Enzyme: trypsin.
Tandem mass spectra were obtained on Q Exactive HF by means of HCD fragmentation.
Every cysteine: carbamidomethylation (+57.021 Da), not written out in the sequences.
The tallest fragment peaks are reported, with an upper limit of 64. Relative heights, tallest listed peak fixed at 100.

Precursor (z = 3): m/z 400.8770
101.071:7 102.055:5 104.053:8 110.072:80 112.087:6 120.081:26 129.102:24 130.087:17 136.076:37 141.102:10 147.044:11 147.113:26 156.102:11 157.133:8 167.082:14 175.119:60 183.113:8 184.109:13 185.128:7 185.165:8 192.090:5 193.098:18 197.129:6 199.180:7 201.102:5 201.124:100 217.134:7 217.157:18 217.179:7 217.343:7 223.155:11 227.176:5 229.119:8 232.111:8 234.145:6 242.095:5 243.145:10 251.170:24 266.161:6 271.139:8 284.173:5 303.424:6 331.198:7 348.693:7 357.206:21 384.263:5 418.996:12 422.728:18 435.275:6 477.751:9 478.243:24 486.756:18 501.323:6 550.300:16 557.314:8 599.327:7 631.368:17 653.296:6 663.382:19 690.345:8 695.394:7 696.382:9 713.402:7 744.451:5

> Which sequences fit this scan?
{"DIQMPDGIRR": "secure, 99%"}

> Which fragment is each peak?
101.071	Imm-Q
104.053	Imm-M
112.087	Imm-R-NH3
175.119	y(1)
201.124	a(2)
229.119	b(2)
251.170	y(4)^2+
348.693	y(6)-NH3^2+
357.206	y(6)^2+
422.728	y(7)^2+
477.751	y(8)-H2O^2+
478.243	y(8)-NH3^2+
486.756	y(8)^2+
501.323	y(4)
599.327	y(5)-NH3
695.394	y(6)-H2O
696.382	y(6)-NH3
713.402	y(6)